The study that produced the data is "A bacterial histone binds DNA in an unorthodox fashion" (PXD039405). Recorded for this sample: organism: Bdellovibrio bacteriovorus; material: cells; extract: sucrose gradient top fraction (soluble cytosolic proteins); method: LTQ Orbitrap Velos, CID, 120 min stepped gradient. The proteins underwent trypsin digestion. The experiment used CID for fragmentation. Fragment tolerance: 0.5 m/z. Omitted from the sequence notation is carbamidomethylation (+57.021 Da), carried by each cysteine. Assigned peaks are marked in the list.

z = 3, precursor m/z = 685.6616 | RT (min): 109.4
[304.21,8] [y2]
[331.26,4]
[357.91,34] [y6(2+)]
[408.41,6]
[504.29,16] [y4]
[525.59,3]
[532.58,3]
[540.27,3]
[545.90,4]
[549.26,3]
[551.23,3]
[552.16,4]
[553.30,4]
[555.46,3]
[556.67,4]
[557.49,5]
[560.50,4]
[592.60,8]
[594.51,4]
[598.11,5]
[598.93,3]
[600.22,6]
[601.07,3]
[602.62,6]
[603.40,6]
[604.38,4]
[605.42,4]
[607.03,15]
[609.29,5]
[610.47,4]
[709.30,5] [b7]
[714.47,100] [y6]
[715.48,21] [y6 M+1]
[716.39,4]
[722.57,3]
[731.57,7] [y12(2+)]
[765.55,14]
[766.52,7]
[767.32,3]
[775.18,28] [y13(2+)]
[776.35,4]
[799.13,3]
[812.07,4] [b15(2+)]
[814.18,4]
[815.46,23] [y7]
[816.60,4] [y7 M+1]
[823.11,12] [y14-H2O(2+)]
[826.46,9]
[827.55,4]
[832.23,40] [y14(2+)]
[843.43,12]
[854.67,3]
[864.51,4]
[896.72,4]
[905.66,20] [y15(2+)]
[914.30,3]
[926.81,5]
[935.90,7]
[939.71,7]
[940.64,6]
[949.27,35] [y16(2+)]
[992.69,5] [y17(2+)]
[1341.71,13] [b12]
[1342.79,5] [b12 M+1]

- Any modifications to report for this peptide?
  Modifications to report: none.

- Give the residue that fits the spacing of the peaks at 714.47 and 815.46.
  The step is 100.99; threonine (T) has residue mass 101.05 and matches it.

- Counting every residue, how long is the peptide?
  18 residues.

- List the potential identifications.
  ASSFNSDFRDLTPIAEER - confident, 99%